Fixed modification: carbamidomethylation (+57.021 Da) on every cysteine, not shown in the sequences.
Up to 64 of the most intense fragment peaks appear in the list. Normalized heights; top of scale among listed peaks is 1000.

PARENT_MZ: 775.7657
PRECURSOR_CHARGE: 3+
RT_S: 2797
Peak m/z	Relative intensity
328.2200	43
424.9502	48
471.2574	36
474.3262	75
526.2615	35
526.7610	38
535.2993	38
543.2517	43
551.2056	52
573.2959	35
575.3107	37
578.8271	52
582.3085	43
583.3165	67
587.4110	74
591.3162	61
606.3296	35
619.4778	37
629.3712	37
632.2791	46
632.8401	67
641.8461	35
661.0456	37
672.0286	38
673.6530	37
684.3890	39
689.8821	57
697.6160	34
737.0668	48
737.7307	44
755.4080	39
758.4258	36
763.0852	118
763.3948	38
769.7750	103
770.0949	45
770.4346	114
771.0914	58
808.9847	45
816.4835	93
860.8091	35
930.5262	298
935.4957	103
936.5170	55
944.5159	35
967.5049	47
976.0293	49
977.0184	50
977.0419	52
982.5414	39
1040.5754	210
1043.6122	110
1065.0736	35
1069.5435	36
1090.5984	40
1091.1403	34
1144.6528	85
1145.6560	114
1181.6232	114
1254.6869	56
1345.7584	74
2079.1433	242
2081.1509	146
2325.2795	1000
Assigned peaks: 474.3262 (y4); 526.2615 (b9-NH3 2+); 526.7610 (b9-NH3 2+ iso1); 582.3085 (b10-H2O 2+); 587.4110 (y5); 591.3162 (b10 2+); 629.3712 (y11 2+); 632.8401 (b11-H2O 2+); 641.8461 (b11 2+); 689.8821 (b12-NH3 2+); 755.4080 (b13 2+); 769.7750 (parent-H2O 3+); 770.0949 (parent-NH3 3+); 770.4346 (parent-NH3 3+ iso1); 816.4835 (y7); 930.5262 (y8); 967.5049 (y17-NH3 2+); 976.0293 (y17 2+); 977.0184 (b17 2+); 1043.6122 (y9); 1144.6528 (y10); 1145.6560 (y10 iso1); 1181.6232 (b10); 2079.1433 (y18); 2325.2795 (parent)
Top hit: VFKNSKYNSLTINNDITLLK
ID confidence: 99%
PTMs: none
Chemical formula: C105H173N27O32
Mass error: +0.5 ppm
Explained intensity: 59%
Backbone bonds with an ion: 10 of 19
Source protein: Chymotrypsinogen A (P00766)
Protein's organism: Bos taurus
Neutral mass: 2324.275 Da

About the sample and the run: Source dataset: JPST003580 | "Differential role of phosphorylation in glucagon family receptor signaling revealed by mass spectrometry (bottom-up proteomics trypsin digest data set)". Taxon: Homo sapiens. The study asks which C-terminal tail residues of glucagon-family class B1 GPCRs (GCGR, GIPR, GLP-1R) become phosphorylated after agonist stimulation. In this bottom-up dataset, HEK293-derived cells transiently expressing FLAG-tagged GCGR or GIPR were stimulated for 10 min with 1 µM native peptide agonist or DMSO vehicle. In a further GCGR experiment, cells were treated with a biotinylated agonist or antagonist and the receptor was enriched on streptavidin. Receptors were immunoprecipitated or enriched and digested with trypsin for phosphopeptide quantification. Sample details: strain: FreeStyle 293-F; material: cells; treatment: glucagon (1-29); dose: 1 µM; time: 10 min. The digestion used trypsin.